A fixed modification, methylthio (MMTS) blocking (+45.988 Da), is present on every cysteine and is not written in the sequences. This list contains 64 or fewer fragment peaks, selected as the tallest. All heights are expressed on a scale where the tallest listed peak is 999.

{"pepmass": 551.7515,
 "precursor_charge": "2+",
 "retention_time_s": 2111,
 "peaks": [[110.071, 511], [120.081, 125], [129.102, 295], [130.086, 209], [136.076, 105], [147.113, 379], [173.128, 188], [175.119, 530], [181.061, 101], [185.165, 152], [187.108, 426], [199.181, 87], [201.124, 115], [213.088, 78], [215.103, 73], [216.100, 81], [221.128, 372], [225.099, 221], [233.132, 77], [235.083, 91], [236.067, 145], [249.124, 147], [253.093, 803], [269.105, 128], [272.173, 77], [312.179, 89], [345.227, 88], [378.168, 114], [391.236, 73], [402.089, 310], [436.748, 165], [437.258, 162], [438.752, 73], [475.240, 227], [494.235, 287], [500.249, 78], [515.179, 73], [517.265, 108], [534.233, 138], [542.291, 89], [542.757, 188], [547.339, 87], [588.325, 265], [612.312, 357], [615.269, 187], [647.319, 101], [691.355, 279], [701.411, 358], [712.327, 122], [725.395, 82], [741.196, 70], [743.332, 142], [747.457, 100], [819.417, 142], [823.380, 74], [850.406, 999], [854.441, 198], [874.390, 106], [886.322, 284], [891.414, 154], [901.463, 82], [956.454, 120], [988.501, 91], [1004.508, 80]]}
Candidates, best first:
1) DHCLLYHR - confident, 99%
Modified residues: only the fixed ones
Calculated mass: 1101.4848 Da
Mass error: +3.3 ppm
Backbone bonds with an ion: 7 of 7
Order not fixed by the main ion series: none
What each peak is: y1 175.119, y2 312.179, y3 475.240, y4 588.325, y5 701.411, y6 850.406, y7^2 494.235, b2 253.093, b3 402.089, b4 515.179, b2-H2O 235.083, a2 225.099, imm H 110.071, imm Y 136.076

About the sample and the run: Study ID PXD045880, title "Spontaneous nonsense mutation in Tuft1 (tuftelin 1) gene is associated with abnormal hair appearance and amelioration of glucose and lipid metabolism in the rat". The sample was taken from Rattus norvegicus. Experimental condition: strain: BXH6 recombinant inbred; material: liver; genotype: wild type. Proteolytic enzyme: trypsin. Tandem mass spectra were obtained on Orbitrap Exploris 480 by means of HCD fragmentation.